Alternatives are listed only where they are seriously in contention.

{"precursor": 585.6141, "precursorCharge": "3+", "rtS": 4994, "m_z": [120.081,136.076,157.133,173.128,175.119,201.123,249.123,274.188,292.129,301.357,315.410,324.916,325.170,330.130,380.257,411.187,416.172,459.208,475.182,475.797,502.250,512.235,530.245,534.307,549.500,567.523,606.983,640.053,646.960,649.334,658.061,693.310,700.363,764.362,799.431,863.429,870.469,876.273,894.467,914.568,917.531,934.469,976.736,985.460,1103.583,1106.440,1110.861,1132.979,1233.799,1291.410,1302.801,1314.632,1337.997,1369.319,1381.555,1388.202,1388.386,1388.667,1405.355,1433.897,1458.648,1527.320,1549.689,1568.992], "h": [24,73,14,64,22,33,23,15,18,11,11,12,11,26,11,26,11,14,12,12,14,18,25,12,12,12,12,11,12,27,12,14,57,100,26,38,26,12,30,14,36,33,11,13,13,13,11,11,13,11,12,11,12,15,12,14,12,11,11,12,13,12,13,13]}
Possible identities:
  TVEEAYQAVDDM(ox)LVR [confident, 99%]
Formula: C74H119N19O28S
Calculated mass: 1753.8193 Da
Precursor error: +0.7 ppm
Intensity explained: 51%
Backbone bonds with an ion: 11 of 14
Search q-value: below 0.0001
Species: Chlamydomonas reinhardtii
Fragment annotation: [(136.076, "imm(Y)"), (173.128, "a2"), (175.119, "y1"), (201.123, "b2"), (274.188, "y2"), (325.170, "y5(2+)"), (330.130, "int(EEA)"), (459.208, "b4"), (502.250, "a5"), (512.235, "b5-H2O"), (530.245, "b5"), (534.307, "y4"), (649.334, "y5"), (693.310, "b6"), (700.363, "y6-CH4SO"), (764.362, "y6"), (799.431, "y7-CH4SO"), (863.429, "y7"), (870.469, "y8-CH4SO"), (934.469, "y8")]

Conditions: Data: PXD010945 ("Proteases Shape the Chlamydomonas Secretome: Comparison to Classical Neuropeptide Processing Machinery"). The sample originates from Chlamydomonas reinhardtii. Experimental condition: material: soluble secretome of mating gametes; extract: SDS-PAGE gel slice, tryptic digest. Proteins were digested with trypsin. Measured on Orbitrap Fusion.